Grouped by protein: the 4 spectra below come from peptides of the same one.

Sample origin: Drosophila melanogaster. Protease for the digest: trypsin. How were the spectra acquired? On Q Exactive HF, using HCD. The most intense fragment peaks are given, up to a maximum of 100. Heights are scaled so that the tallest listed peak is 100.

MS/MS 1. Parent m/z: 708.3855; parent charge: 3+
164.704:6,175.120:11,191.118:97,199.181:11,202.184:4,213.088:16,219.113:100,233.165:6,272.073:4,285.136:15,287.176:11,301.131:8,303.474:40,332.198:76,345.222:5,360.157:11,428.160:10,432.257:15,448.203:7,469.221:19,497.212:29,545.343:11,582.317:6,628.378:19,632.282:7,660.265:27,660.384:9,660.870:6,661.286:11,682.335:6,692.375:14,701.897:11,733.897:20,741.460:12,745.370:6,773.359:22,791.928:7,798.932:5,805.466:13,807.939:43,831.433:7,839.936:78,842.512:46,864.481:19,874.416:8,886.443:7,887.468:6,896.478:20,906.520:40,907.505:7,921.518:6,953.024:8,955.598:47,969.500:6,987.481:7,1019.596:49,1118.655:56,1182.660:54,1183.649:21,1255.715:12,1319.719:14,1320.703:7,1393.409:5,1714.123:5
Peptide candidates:
1) AFLLPDFHYITLM[Oxidation]ISGIR, very strong
Assigned peaks:
y1 175.120
a2 191.118
int PD 213.088
b2 219.113
int FH 285.136
int HY 301.131
b3 332.198
y3 345.222
int PDF 360.157
y4 432.257
int FHY 448.203
y5 545.343
y6-CH4SO 628.378
y6 692.375
y12-CH4SO++ 701.897
y12++ 733.897
y7-CH4SO 741.460
int PDFHYI 773.359
y7 805.466
y14-CH4SO++ 807.939
y14++ 839.936
y8-CH4SO 842.512
y15-CH4SO++ 864.481
y15-H2O++ 887.468
y15++ 896.478
y16++ 953.024
y9-CH4SO 955.598
y9 1019.596
y10-CH4SO 1118.655
y10 1182.660
y11-CH4SO 1255.715
y11 1319.719

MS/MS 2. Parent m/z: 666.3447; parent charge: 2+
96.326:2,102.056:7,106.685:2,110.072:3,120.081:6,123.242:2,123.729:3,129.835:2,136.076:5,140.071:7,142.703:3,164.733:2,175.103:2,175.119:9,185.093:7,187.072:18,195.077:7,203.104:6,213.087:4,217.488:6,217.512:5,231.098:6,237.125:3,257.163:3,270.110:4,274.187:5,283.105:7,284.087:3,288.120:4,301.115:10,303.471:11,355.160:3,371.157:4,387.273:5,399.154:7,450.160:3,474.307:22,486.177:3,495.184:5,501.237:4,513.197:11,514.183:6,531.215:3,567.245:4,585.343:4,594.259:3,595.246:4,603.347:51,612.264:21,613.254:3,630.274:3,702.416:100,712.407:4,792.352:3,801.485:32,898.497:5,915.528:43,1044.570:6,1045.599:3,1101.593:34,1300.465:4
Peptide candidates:
1) ETGENVVESIVR, very strong
Assigned peaks:
a1 102.056
y1 175.119
int GE 187.072
a2 203.104
b2-H2O 213.087
b2 231.098
y2-NH3 257.163
b3-H2O 270.110
y2 274.187
int GEN-H2O 283.105
b3 288.120
int GEN 301.115
y3 387.273
b4-H2O 399.154
y4 474.307
b5-H2O 513.197
b5-NH3 514.183
y5-H2O 585.343
y5 603.347
b6-H2O 612.264
b6 630.274
y6 702.416
y7 801.485
y8-NH3 898.497
y8 915.528
y9 1044.570
y10 1101.593

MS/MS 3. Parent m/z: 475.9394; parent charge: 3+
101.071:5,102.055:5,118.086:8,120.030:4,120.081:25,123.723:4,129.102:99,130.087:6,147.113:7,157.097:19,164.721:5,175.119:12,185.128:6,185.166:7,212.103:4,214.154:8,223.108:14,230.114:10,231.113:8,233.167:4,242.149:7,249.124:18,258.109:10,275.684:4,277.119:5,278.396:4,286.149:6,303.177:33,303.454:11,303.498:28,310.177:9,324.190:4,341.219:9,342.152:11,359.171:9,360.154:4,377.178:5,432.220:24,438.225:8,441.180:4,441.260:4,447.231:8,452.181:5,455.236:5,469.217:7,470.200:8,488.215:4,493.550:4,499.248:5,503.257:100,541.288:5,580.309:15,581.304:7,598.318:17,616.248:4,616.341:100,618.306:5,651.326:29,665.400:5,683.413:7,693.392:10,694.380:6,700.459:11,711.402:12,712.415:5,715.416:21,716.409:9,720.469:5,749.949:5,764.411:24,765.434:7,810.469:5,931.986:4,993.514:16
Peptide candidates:
1) QLVAEGLVLAEQR, very strong
Assigned peaks:
a1 101.071
Imm-E 102.055
y1 175.119
int LA 185.128
a2 214.154
int EQ-CO 230.114
b2 242.149
int EQ 258.109
y2-NH3 286.149
y2 303.177
b3-NH3 324.190
b3 341.219
y3 432.220
y4 503.257
b6-H2O 580.309
b6 598.318
y5 616.341
a7 683.413
b7-H2O 693.392
b7-NH3 694.380
b7 711.402
b8 810.469
Apparently also in the isolation window: GVEFTQLFGHYK, 3+, precursor 475.91. Ions: y1 147.113, b2 157.097, y2 310.177, y3 447.231, y5 651.326, y6 764.411, y8 993.514

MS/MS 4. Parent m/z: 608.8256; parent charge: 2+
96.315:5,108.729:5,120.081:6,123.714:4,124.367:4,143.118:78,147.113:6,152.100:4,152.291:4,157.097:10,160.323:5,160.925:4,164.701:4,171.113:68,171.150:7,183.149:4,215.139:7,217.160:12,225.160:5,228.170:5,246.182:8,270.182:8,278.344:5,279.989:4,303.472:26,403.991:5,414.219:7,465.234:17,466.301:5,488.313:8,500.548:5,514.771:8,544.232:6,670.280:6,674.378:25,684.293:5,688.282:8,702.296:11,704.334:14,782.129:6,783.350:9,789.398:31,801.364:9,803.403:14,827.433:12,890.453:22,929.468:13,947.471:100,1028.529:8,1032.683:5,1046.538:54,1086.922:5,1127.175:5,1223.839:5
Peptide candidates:
1) AVVGTDGEEIVK, very strong
Assigned peaks:
a2 143.118
y1 147.113
int VG 157.097
b2 171.113
y2-H2O 228.170
y2 246.182
b3 270.182
y9-H2O++ 465.234
y4 488.313
y10-H2O++ 514.771
y6 674.378
y7 789.398
y8 890.453
y9-H2O 929.468
y9 947.471
y10-H2O 1028.529
y10 1046.538

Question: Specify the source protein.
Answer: Staphylococcal nuclease domain-containing protein 1 (Tudor-SN, Q9W0S7).

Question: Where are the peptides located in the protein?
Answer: ETGENVVESIVR (120-131), AFLLPDFHYITLMISGIR (212-229), AVVGTDGEEIVK (386-397), QLVAEGLVLAEQR (873-885).

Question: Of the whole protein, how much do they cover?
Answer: The covered part amounts to 55 of 926 residues (6%).